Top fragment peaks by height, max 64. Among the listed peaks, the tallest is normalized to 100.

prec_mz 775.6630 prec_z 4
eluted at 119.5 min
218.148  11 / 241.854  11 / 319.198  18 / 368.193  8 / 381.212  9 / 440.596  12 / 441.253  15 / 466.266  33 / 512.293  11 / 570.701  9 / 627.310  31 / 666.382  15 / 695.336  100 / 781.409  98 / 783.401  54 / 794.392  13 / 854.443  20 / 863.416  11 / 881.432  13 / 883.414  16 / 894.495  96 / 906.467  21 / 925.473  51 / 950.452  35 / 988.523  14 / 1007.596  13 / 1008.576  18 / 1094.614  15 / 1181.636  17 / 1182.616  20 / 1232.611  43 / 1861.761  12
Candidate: TVPIMVADVGAAPPVSQADVSSILDTVFTAK
Certainty: 90%
Could also be: none close
Modified residues: none
Calculated monoisotopic mass: 3098.6210 Da
Explained intensity: 39%
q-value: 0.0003
Protein match: ABC transporter domain-containing protein (SMACR_09589, A0A8S8ZD37)
Position in protein: 2-32
Species: Sordaria macrospora
Measured neutral mass: 3098.623 Da
Residues whose order the peaks leave open: T1-V20, S22-I23, T26-V27, A30-K31
Assigned peaks:
y7 781.409
y8 894.495
y4 466.266
y3 319.198
y11 1181.636
y10 1094.614
y6 666.382
int. VPIM 441.253
y2 218.148
int. PIMVA 512.293
int. PPVS 381.212

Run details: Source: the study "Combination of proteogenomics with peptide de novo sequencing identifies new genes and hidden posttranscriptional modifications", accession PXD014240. Source species: Sordaria macrospora. Conditions of this sample: strain: R19027 (wild type); genotype: wild type; genome: PRJNA391581; material: mycelium; time: 7 days; medium: BMM liquid medium; method: trypsin digestion, pH 8. Proteins were proteolysed with trypsin.